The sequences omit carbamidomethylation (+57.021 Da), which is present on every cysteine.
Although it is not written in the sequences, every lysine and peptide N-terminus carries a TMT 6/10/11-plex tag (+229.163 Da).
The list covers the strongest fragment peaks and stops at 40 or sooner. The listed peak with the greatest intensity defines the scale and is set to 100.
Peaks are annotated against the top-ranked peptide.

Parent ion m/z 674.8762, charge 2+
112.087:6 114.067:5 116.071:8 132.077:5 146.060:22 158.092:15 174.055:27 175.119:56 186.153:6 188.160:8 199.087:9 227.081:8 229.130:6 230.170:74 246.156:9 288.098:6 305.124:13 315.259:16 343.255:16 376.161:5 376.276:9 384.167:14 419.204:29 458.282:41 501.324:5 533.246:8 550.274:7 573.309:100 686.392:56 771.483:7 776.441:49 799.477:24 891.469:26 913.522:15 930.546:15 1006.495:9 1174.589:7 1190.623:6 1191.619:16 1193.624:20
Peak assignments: 175.119 is y1; 246.156 is y2; 550.274 is y4; 776.441 is y6; 891.469 is y7; 1006.495 is y8; 343.255 is b1; 458.282 is b2; 573.309 is b3; 686.392 is b4; 799.477 is b5; 913.522 is b6; 158.092 is y1-17; 229.130 is y2-17; 419.204 is y3-17; 533.246 is y4-17; 315.259 is a1; 771.483 is a5; 305.124 is NW(+3.99) internal; 376.161 is NW(+3.99)A internal; 112.087 is Imm-R-17; 230.170 is cleaved tag
Leading candidate: LDDLINW(+3.99)AR (prob. 90%)
Molecular formula: C57[13C]4H98N15[15N]O18; Theoretical neutral mass: 1347.7350 Da; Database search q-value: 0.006; Taxon: Mus musculus; Observed mass: 1347.738 Da

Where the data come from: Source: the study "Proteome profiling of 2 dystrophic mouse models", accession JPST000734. The specimen is from Mus musculus. The sample: strain: C57BL/6 background; material: tibialis anterior muscle; health: mixed: healthy and Duchenne muscular dystrophy models; multiplexed genotypes: wild type, mdx, mdx52 (3 mice each); fraction: IEF fraction 21. Proteins were cut into peptides with trypsin. The instrument was Q Exactive, and the fragmentation method was HCD.